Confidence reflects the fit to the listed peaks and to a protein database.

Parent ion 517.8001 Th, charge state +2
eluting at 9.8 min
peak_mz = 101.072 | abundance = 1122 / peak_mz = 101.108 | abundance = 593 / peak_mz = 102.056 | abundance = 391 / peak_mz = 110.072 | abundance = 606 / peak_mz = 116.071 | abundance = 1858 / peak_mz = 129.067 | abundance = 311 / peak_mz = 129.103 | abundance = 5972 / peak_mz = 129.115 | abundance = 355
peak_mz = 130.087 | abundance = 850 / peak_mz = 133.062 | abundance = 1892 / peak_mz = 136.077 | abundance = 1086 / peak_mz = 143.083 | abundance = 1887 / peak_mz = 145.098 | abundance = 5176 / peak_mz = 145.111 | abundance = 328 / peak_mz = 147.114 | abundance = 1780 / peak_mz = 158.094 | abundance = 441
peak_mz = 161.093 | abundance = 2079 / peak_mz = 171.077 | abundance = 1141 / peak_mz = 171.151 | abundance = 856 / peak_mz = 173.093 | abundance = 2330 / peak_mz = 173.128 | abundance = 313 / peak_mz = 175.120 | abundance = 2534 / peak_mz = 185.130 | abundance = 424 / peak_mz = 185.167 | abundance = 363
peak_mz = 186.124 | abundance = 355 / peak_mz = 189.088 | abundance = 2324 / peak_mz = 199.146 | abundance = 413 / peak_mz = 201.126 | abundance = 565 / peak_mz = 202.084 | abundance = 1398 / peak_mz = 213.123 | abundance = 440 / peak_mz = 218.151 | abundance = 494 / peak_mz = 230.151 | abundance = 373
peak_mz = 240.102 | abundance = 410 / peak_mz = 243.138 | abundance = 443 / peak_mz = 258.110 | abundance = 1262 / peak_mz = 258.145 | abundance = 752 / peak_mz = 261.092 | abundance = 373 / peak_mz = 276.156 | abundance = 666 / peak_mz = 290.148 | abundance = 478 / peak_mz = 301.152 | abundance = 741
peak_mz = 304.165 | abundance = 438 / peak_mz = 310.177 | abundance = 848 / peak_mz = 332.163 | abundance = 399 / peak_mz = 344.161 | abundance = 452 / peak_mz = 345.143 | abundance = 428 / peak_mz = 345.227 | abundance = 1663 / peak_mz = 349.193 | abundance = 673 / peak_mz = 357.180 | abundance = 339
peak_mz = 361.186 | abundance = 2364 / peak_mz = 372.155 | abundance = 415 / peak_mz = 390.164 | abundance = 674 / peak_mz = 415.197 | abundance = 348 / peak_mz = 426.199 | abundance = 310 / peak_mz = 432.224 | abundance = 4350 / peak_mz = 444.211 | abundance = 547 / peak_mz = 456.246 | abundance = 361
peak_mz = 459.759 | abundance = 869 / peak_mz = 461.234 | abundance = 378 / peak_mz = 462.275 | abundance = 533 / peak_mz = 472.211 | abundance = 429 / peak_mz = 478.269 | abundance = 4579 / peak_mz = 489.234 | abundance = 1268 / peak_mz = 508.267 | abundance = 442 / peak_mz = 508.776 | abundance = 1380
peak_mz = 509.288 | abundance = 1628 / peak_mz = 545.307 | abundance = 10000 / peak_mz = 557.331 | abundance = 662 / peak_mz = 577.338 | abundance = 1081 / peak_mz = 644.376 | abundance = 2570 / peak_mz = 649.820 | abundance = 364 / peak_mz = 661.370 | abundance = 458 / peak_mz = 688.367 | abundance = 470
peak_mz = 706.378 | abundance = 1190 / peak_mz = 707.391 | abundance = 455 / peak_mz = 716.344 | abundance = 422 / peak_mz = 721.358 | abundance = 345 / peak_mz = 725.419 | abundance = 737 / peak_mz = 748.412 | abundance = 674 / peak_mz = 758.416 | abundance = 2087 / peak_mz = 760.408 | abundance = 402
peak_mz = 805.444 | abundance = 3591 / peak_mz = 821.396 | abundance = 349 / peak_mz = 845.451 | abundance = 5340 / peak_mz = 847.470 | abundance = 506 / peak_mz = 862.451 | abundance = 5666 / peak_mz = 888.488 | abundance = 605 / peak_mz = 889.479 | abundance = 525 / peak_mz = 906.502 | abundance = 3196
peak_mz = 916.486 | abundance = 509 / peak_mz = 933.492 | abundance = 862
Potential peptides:
1. KTVEVPAYK [99%]
Elemental formula: C48H79N11O14
Precursor error: +4.7 ppm
Share of listed intensity explained: 27%
Bond coverage: 7 of 8
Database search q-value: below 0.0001
Protein: DUF881 domain-containing protein (DEACI_0546, A0A8S0WE76)
Protein positions: 214-222
Neutral mass: 1033.586 Da
Residues whose order the peaks leave open: P6-A7
Interpreted peaks: 101.11 a1, 102.06 imm. E, 129.10 y1-H2O, 130.09 y1-NH3, 136.08 imm. Y, 147.11 y1, 213.12 b2-NH3, 230.15 b2, 310.18 y2, 332.16 PAY internal, 478.27 y4, 509.29 precursor-NH3(2+), 557.33 b5, 577.34 y5, 688.37 y6-H2O, 706.38 y6, 725.42 b7, 805.44 y7, 888.49 b8, 889.48 y8-NH3, 906.50 y8
Likely interfering peptide: STSNVLAGER (2+), giving 175.12 y1, 189.09 b2, 304.17 y2, 361.19 y3, 390.16 b4, 432.22 y4, 489.23 b5, 545.31 y5, 644.38 y6, 758.42 y7, 845.45 y8

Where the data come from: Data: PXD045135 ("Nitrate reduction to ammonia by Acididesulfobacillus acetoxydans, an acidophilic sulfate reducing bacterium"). Sample organism: Acididesulfobacillus acetoxydans. Sample details: strain: DSM 29876; material: cells; medium: anoxic basal medium with glycerol and yeast extract; time: mid-exponential phase; treatment: nitrate as electron acceptor (20 mM nitrate). Enzyme used for proteolysis: trypsin. Setup: Orbitrap Exploris 480, HCD.